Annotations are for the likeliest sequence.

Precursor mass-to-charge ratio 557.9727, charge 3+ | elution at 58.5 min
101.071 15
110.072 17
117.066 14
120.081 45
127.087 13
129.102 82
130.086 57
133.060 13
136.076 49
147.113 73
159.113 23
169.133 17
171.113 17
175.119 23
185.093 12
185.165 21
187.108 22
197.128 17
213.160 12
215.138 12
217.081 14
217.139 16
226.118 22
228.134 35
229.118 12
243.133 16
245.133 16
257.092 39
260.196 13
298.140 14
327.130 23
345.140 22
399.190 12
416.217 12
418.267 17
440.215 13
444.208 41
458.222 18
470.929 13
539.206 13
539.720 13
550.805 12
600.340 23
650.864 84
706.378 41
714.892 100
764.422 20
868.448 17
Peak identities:
mz,ion
101.071,imm(Q)
117.066,a2
129.102,y1-H2O
130.086,y1-NH3
147.113,y1
159.113,y3++
171.113,int GI
187.108,int SV
217.081,int DT
226.118,b3-H2O
228.134,int VQ
260.196,y2
416.217,int SVQT
418.267,y4
550.805,y10++
600.340,y11++
650.864,y12++
706.378,y13-NH3++
714.892,y13++
764.422,y14++
Best match: GSVQTVRPLSNDTGIK, firm, 99%
Monoisotopic mass: 1670.8951 Da
Error: +0.7 ppm
Cleavages seen: 9 of 15
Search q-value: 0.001

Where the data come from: Peptides were produced with trypsin as the protease. The instrument in this experiment was Q Exactive HF; ions were fragmented by HCD.